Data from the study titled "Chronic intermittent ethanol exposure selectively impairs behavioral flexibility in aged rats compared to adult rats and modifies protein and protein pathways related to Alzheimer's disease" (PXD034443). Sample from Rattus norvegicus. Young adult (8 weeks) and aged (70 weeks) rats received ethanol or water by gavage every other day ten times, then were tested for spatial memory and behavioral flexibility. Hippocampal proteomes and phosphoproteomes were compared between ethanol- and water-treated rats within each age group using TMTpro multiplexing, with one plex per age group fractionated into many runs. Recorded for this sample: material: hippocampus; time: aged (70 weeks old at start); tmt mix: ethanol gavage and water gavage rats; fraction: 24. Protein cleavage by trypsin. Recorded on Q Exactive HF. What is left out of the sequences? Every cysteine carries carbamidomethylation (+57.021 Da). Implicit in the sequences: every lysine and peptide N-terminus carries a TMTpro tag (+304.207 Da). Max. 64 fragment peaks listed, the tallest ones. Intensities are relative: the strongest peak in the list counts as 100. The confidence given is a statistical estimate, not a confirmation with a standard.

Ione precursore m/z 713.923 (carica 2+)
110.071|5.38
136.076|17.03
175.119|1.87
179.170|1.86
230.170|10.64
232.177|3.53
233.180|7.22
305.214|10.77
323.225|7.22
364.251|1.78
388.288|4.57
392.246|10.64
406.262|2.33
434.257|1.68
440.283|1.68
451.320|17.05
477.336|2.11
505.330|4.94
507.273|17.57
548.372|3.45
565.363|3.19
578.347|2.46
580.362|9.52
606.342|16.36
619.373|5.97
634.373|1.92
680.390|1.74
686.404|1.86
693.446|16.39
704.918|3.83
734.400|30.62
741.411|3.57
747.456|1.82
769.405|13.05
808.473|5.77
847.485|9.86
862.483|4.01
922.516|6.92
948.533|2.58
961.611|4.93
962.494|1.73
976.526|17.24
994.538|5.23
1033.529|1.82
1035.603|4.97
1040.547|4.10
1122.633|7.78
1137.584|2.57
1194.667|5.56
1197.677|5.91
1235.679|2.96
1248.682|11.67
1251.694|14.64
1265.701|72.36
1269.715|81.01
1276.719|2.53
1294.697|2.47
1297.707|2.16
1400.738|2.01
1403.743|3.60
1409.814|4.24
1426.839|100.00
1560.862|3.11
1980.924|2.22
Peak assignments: y(1) +K (451.320), y(2) +E (580.362), y(3) +L (693.446), y(4) +D (808.473), y(5) +N (922.516), y(6) +L (1035.603), b(1) +S (392.246), b(2) +L (505.330), b(3) +N (619.373), b(4) +D (734.400), b(5) +L (847.485), b(6) +E (976.526), a(1) (364.251), a(2) (477.336), a(6) (948.533), parent-H2O++ (704.918), parent (1426.839), cleaved tag (305.214)
Peptide call: SLNDLEK
P(correct): 0.65
Other contenders: SLNDIEK (0.30)
These differ only by I and L, which have the same mass.
Precursor neutral mass: 1425.831 Da